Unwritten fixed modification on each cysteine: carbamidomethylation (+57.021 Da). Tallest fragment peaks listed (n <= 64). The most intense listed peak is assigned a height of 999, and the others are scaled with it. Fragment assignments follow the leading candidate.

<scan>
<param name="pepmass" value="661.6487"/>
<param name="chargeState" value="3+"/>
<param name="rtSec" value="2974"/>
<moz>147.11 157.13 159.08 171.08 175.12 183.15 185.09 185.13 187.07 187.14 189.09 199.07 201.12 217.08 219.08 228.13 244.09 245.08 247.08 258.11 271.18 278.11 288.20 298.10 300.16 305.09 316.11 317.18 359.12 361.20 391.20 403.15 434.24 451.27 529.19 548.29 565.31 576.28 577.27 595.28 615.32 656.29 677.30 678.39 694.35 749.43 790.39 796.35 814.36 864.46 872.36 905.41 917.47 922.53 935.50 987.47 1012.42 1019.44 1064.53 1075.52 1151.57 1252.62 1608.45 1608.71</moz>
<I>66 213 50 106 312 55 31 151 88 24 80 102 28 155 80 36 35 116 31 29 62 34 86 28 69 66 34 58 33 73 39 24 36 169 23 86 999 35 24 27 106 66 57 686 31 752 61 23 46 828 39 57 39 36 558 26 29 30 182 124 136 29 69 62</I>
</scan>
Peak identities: 565.31 y4+, 864.46 y7+, 749.43 y6+, 678.39 y5+, 935.50 y8+, 175.12 y1+, 157.13 a2+, 1064.53 y9+, 451.27 y3+, 217.08 int SE, 185.13 b2+, 1151.57 y10+, 245.08 int DE, 171.08 int ST-H2O, 199.07 int SE-H2O, 187.07 int AD, 288.20 y2+, 548.29 y4-NH3+, 189.09 int ST, 300.16 b3+, 271.18 y2-NH3+, 159.08 int AD-CO, 814.36 b8-H2O+, 391.20 int INY, 434.24 y3-NH3+, 228.13 int IN, 244.09 int EN, 316.11 int ADE, 278.11 int NY, 359.12 int DEN, 258.11 int ADA, 1252.62 y11+, 298.10 int ADE-H2O, 403.15 int SEAD
Possible identities:
1. LADENSTTSEADAINYIR [0.99]
Molecular formula: C82H131N23O34
Theoretical neutral mass: 1981.9229 Da
Precursor mass error: +0.7 ppm
Bond coverage: 13 of 17
Neutral mass: 1981.924 Da

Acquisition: Sample organism: Schistosoma mansoni. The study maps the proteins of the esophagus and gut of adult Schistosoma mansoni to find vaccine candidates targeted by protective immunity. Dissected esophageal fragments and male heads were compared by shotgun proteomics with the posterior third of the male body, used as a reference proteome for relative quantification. Experimental condition: material: esophageal fragment; time: adult, 45 days after mouse infection. Digestion protease: trypsin.